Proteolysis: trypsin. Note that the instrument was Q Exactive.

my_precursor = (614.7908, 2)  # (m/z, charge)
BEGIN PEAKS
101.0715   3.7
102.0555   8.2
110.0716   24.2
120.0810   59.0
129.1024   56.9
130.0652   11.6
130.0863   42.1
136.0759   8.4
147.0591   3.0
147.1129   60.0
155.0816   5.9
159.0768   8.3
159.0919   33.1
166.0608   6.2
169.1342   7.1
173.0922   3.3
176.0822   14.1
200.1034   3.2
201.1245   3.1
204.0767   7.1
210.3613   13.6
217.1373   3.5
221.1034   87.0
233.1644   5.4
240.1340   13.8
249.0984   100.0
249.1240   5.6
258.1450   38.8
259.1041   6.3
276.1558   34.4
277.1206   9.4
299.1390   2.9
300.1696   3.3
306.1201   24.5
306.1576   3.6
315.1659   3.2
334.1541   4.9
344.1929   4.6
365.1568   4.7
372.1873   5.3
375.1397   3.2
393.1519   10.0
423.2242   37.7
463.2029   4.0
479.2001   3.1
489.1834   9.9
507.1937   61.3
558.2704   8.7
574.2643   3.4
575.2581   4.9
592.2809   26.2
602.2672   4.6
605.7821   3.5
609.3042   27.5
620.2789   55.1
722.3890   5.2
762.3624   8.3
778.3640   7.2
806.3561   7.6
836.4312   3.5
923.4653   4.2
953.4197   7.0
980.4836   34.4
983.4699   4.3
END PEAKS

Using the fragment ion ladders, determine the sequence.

The precursor at m/z 614.7908, charge 2+, has a neutral mass of 1227.567 Da.

y-ion series, C-terminus onward, starting at 19.018 (water plus a proton):
y1 147.1129: +128.0951 = K
y2 276.1558: +129.0429 = E
y3 423.2242: +147.0684 = F
y4 609.3042: +186.0800 = W
y5 722.3890: +113.0848 = L/I
y6 836.4312: +114.0422 = N
y7 923.4653: +87.0341 = S
y8 980.4836: +57.0183 = G
From the end of the y ladder to the whole peptide (MH+): 248.09 = possibly M(+15.99) + T

We read the b series from the N-terminus, starting from a proton (1.007):
b2 249.0984: +248.0911 = possibly M(+15.99) + T
b3 306.1201: +57.0217 = G
b4 393.1519: +87.0318 = S
b5 507.1937: +114.0418 = N
b6 620.2789: +113.0852 = L/I
b7 806.3561: +186.0772 = W
b8 953.4197: +147.0636 = F
What is left from the last b ion to MH+ less water: 257.14 = possibly E + K, or R + T

That gives <gap 248.0911>GSNLWFEK; these steps do not settle the rest. Mass does not tell L from I, so L stands for either.

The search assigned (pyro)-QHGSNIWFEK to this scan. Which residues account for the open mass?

(pyro)-QH accounts for the 248.0911 gap (calc. 248.091).
Whole peptide: calculated 1227.567 Da, measured 1227.567.

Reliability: very strong
Ion assignments:
- b2, 249.0984
- a2, 221.1034
- b5, 507.1937
- y1, 147.1129
- F immonium, 120.0810
- y1-H2O, 129.1024
- b6, 620.2789
- y1-NH3, 130.0863
- y2-H2O, 258.1450
- y3, 423.2242
- y2, 276.1558
- y8, 980.4836
- W immonium, 159.0919
- y4, 609.3042
- y4-NH3, 592.2809
- b3, 306.1201
- H immonium, 110.0716
- b4, 393.1519
- b5-H2O, 489.1834
- int FE, 277.1206
- E immonium, 102.0555
- b7, 806.3561
- a7, 778.3640
- b8, 953.4197
- int GSN, 259.1041
- int FE-CO, 249.1240
- int GSNI, 372.1873
- y5, 722.3890
- int WF, 334.1541
- a4, 365.1568
- b6-H2O, 602.2672
- y7, 923.4653
- Q immonium, 101.0715
- int WF-CO, 306.1576
- parent-H2O²⁺, 605.7821
- y6, 836.4312
- int IW, 300.1696
- int SNI, 315.1659
- b4-H2O, 375.1397
- a5, 479.2001